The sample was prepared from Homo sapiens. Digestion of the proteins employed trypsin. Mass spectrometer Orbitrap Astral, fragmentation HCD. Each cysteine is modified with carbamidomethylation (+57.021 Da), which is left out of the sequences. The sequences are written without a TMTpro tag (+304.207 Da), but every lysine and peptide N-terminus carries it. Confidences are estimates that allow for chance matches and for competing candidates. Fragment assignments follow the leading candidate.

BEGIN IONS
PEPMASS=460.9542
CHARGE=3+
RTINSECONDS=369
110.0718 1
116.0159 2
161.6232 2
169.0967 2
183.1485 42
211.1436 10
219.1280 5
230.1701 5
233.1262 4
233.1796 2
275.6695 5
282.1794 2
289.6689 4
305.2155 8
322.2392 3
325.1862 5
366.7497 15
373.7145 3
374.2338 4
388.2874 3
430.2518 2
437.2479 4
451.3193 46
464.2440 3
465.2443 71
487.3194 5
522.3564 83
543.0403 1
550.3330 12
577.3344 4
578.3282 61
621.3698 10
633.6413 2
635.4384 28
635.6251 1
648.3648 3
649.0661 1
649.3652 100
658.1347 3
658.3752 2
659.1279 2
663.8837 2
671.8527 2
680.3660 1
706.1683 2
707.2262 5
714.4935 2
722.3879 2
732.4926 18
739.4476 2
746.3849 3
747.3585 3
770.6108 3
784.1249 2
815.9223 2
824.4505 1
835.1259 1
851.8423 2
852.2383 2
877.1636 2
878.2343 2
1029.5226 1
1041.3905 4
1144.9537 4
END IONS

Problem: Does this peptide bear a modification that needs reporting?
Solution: Nope.

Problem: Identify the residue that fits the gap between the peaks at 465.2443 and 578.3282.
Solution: The match is leucine or isoleucine (L/I): gap 113.0839, residue mass 113.0841.

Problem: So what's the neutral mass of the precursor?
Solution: 1379.841 Da, calculated as (m/z − 1.00728) × 3.

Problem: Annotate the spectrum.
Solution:
y1 +K	451.3193
y2 +A	522.3564
y3 +L	635.4384
y4 +P	732.4926
y4 2+	366.7497
b1 +C	465.2443
b2 +L	578.3282
b3 +A	649.3652
a1	437.2479
a2	550.3330
a3	621.3698
int(AP)	169.0967
int(PL-CO)	183.1485
int(PL)	211.1436
int(LAP)	282.1794
cleaved tag	305.2155

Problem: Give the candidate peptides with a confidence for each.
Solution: CLAPLAK
Posterior probability: 0.99
Alternatives: n/a

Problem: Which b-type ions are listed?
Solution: b1, b2 and b3.

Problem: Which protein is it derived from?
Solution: Glyceraldehyde-3-phosphate dehydrogenase (GAPDH, P04406), residues 156 to 162 (not unique: other genes encoding it, 1).

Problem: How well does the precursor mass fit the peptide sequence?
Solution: The error is -3.5 ppm relative to the theoretical m/z of 460.9558.